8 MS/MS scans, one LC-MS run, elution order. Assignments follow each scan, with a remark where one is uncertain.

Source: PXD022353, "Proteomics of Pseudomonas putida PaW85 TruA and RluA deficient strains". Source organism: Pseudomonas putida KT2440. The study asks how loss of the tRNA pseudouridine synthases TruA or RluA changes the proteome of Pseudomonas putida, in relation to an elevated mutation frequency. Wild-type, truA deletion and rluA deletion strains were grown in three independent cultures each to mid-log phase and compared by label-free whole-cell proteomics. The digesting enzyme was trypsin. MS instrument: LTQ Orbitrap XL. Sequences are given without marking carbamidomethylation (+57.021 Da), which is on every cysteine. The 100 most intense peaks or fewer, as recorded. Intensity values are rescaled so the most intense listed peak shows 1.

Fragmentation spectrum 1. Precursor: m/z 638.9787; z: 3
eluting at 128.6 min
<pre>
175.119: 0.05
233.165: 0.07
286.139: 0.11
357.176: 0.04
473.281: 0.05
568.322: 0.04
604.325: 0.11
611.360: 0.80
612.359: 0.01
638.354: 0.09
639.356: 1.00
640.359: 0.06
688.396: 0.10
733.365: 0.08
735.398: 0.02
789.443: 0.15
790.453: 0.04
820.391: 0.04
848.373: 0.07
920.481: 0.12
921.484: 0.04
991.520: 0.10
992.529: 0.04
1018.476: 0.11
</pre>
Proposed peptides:
1. KATVTFSMNNSEMNAIR isolated at M+1: good
PTMs: none | Theoretical neutral mass: 1912.9135 Da | Protein: Inactive transglutaminase fused to 7 transmembrane helices (PP_2331, Q88KF9) | Residues: 269-285 | Neutral mass: 1913.914 Da (M+1 peak)
Ions assigned: 175.119 [y1]; 473.281 [y4]; 604.325 [y5]; 733.365 [y6]; 820.391 [y7]; 735.398 [b7]

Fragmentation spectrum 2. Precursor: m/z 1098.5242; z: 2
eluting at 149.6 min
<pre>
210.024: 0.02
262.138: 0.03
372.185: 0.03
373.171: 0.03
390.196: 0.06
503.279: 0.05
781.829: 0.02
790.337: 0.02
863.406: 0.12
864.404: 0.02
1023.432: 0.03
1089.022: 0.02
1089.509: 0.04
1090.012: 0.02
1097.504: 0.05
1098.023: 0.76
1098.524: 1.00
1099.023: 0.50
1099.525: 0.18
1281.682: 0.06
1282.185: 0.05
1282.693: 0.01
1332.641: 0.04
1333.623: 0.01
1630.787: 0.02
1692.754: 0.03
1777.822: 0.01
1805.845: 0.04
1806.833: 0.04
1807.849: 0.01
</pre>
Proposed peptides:
1. FRIEAMDCPTEQTLIQDK isolated at M+1: good
PTMs: only the fixed ones | Theoretical neutral mass: 2194.0398 Da | Protein: P-type Zn(2+) transporter (cadA-III, Q88CP1) | Residues: 56-73 | Neutral mass: 2195.034 Da (M+1 peak)
Ions assigned: 262.138 [y2]; 390.196 [y3]; 503.279 [y4]; 1332.641 [y11]; 863.406 [b7]; 1023.432 [b8]; 790.337 [b13(2+)]; 1692.754 [b14]; 1805.845 [b15]; 372.185 [y3-H2O]; 373.171 [y3-NH3]; 781.829 [b13-NH3(2+)]; 1089.022 [parent-H2O(2+)]; 1089.509 [parent-NH3(2+)]; 1098.023 [parent(2+)]; 864.404 [b7 isotope]; 1090.012 [parent-NH3(2+) isotope]; 1098.524 [parent(2+) isotope]; 1099.023 [parent(2+) 2nd isotope]; 1099.525 [parent(2+) 3rd isotope]; 1806.833 [b15 isotope]; 1807.849 [b15 2nd isotope]

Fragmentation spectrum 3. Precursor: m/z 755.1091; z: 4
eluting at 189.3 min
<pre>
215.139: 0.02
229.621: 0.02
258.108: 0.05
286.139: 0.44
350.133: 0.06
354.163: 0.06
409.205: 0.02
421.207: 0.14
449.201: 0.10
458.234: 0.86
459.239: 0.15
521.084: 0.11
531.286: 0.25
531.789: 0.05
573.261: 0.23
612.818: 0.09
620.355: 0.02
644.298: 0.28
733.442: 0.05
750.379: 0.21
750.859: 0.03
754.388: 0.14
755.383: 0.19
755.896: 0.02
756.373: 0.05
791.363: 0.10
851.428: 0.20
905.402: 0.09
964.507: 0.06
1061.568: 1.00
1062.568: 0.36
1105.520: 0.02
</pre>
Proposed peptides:
1. QELMVGVDKTVDHMKEEAANFADPADR isolated at M+1: tentative
Neutral mass: 3016.407 Da (M+1 peak)
Ions assigned: 458.234 [y4]; 229.621 [y4(2+)]; 573.261 [y5]; 644.298 [y6]; 791.363 [y7]; 905.402 [y8]; 258.108 [b2]; 354.163 [b3-NH3]; 459.239 [y4 isotope]

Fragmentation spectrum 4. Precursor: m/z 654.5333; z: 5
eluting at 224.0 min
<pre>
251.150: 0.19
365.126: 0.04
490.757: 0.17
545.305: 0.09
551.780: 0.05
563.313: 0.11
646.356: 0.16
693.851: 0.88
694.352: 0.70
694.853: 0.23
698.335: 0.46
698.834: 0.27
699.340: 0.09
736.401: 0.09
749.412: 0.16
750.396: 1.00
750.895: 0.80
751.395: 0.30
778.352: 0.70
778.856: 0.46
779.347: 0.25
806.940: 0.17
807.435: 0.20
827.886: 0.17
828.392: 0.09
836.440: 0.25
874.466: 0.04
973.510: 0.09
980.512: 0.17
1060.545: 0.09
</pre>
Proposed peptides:
1. LHETLQELGHLDLIVCGFMSHSSVSTTVR isolated at M+2: good
2. LHETLQELGHLDIIVCGFMSHSSVSTTVR isolated at M+2: speculative
PTMs: only the fixed ones | Theoretical neutral mass: 3265.6224 Da | Protein: Hydrolase, isochorismatase family (PP_1826, Q88LV1) | Residues: 113-141 | Neutral mass: 3267.630 Da (M+2 peak)
Ions assigned under the best match: 563.313 [y5]; 749.412 [y7]; 836.440 [y8]; 973.510 [y9]; 1060.545 [y10]; 698.335 [y13(2+)]; 778.352 [y14(2+)]; 827.886 [y15(2+)]; 251.150 [b2]; 693.851 [b12(2+)]; 750.396 [b13(2+)]; 806.940 [b14(2+)]; 545.305 [y5-H2O]; 365.126 [int(CGF)]; 694.352 [b12(2+) isotope]; 694.853 [b12(2+) 2nd isotope]; 698.834 [y13(2+) isotope]; 699.340 [y13(2+) 2nd isotope]; 750.895 [b13(2+) isotope]; 751.395 [b13(2+) 2nd isotope]; 778.856 [y14(2+) isotope]; 807.435 [b14(2+) isotope]; 828.392 [y15(2+) isotope]

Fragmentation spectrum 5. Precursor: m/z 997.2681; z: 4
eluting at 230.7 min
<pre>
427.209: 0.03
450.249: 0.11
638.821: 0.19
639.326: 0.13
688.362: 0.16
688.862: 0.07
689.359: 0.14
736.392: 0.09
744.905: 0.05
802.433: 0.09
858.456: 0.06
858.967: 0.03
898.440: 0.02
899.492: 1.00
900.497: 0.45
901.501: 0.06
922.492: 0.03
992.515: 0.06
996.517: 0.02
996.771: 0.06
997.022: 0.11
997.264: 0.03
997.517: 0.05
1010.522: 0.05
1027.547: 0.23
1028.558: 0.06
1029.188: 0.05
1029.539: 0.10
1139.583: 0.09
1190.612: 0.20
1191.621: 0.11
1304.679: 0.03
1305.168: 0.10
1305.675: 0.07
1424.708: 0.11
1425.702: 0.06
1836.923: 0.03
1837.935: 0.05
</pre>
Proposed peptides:
1. FAAHSAVVDLQHVLNLSESKPLAMSFYQPLTQVGER isolated at M+3: good
PTMs: none | Theoretical neutral mass: 3982.0411 Da | Protein: NAD-specific glutamate dehydrogenase (gdhB, Q88L55) | Residues: 531-566 | Neutral mass: 3985.043 Da (M+3 peak)
Ions assigned: 802.433 [y7]; 899.492 [y8]; 450.249 [y8(2+)]; 1027.547 [y9]; 1190.612 [y10]; 1424.708 [y12]; 1836.923 [y16]; 1304.679 [y23(2+)]; 427.209 [b4]; 898.440 [b9]; 1139.583 [b11]; 638.821 [b12(2+)]; 688.362 [b13(2+)]; 744.905 [b14(2+)]; 858.456 [b16(2+)]; 1010.522 [y9-NH3]; 736.392 [b14-NH3(2+)]; 996.517 [parent(4+)]; 639.326 [b12(2+) isotope]; 688.862 [b13(2+) isotope]; 689.359 [b13(2+) 2nd isotope]; 900.497 [y8 isotope]; 901.501 [y8 2nd isotope]; 996.771 [parent(4+) isotope]; 997.022 [parent(4+) 2nd isotope]; 1028.558 [y9 isotope]; 1191.621 [y10 isotope]; 1425.702 [y12 isotope]; 1837.935 [y16 isotope]

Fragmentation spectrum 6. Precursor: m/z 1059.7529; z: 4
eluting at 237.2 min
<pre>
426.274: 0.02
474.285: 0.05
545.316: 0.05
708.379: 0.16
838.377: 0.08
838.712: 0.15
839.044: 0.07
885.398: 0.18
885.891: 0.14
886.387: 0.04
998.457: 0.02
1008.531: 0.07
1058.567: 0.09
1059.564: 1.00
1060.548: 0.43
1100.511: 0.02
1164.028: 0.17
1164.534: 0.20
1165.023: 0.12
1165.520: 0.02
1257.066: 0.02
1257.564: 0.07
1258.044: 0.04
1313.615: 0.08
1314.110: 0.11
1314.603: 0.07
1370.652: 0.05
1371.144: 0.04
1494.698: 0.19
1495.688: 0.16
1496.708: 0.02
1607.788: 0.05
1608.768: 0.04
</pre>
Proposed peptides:
1. LYREEPALHEQDCQPQGFQWLIGDDAQNSVYAWLR isolated at M+3: good
PTMs: only the fixed ones | Theoretical neutral mass: 4231.9810 Da | Protein: 1,4-alpha-glucan branching enzyme GlgB (glgB, Q88FN1) | Residues: 619-653 | Neutral mass: 4234.982 Da (M+3 peak)
Ions assigned: 474.285 [y3]; 545.316 [y4]; 708.379 [y5]; 1008.531 [y8]; 1494.698 [y13]; 1607.788 [y14]; 885.398 [b14(2+)]; 1164.028 [b19(2+)]; 1257.066 [b20(2+)]; 838.377 [b20(3+)]; 1313.615 [b21(2+)]; 838.712 [b20(3+) isotope]; 839.044 [b20(3+) 2nd isotope]; 1164.534 [b19(2+) isotope]; 1257.564 [b20(2+) isotope]; 1314.110 [b21(2+) isotope]; 1314.603 [b21(2+) 2nd isotope]; 1495.688 [y13 isotope]

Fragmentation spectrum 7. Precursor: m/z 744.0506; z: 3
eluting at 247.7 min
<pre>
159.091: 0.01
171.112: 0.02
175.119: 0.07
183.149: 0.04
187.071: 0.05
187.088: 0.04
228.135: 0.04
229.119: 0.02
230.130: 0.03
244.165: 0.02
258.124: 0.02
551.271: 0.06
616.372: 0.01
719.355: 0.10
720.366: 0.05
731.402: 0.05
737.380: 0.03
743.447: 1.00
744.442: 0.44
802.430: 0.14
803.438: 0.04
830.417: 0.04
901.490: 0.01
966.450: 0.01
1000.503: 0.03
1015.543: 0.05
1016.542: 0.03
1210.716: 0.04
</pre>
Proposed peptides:
1. FDLGTAGGPEGVLNVADQLIDK isolated at M+1: tentative
Neutral mass: 2229.130 Da (M+1 peak)
Ions assigned: 616.372 [y5]; 731.402 [y6]; 802.430 [y7]; 901.490 [y8]; 1015.543 [y9]; 803.438 [y7 isotope]; 1016.542 [y9 isotope]

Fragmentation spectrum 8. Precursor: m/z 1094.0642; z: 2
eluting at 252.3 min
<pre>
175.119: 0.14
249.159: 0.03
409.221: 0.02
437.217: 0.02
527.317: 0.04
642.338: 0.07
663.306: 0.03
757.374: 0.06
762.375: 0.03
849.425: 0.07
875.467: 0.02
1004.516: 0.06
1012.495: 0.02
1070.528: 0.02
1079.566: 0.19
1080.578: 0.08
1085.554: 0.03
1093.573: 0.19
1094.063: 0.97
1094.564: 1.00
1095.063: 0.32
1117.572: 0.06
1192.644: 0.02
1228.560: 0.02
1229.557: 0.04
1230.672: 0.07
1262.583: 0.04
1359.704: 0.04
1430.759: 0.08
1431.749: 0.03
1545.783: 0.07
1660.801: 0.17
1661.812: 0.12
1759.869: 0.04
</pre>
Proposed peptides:
1. KADLVDDAELLELVEMEVR: firm
PTMs: none | Theoretical neutral mass: 2186.1141 Da | Neutral mass: 2186.114 Da
Ions assigned: 175.119 [y1]; 663.306 [y5]; 762.375 [y6]; 875.467 [y7]; 1004.516 [y8]; 1117.572 [y9]; 1230.672 [y10]; 1359.704 [y11]; 1430.759 [y12]; 1545.783 [y13]; 1660.801 [y14]; 1759.869 [y15]; 527.317 [b5]; 642.338 [b6]; 757.374 [b7]; 1070.528 [b10]; 1085.554 [parent-NH3(2+)]; 1094.063 [parent(2+)]; 1094.564 [parent(2+) isotope]; 1095.063 [parent(2+) 2nd isotope]; 1661.812 [y14 isotope]